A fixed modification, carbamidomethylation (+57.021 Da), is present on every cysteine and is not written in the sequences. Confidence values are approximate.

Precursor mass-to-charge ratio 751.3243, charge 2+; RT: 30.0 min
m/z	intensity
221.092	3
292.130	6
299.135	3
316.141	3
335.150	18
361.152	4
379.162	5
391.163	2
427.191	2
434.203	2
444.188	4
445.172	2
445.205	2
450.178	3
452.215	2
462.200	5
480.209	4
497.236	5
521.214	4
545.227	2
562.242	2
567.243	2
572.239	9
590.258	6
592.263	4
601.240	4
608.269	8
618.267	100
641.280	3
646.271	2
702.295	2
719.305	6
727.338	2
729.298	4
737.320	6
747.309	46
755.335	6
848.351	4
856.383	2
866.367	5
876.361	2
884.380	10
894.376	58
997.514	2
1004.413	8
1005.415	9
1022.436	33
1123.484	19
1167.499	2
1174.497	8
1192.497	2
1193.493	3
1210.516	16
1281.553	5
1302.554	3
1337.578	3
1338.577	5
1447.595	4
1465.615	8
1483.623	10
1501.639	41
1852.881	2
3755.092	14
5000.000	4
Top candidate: YGASTQFEPADCR
Confidence: near certain
Other contenders: none in contention
Formula: C63H92N18O23S; Precursor mass error: +2.5 ppm; Intensity explained: 79%; Cleavages seen: 11 of 12; Observed mass: 1500.634 Da
Explained peaks:
221.092	b2
292.130	b3
335.150	y2
361.152	b4-18
379.162	b4
445.205	int. FEPA
450.178	y3
452.215	a5
462.200	b5-18
480.209	b5
521.214	y4
562.242	y9^2
590.258	b6-18
601.240	y5-17
608.269	b6
618.267	y5
641.280	y11^2
727.338	a7
729.298	y6-18
737.320	b7-18
747.309	y6
755.335	b7
856.383	a8
866.367	b8-18
876.361	y7-18
884.380	b8
894.376	y7
1005.415	y8-17
1022.436	y8
1123.484	y9
1167.499	b11
1192.497	y10-18
1193.493	y10-17
1210.516	y10
1281.553	y11
1338.577	y12
1501.639	p

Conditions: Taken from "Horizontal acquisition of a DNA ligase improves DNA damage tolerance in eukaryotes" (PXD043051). Species sampled: Adineta vaga. The proteins underwent trypsin digestion. MS used: timsTOF Pro.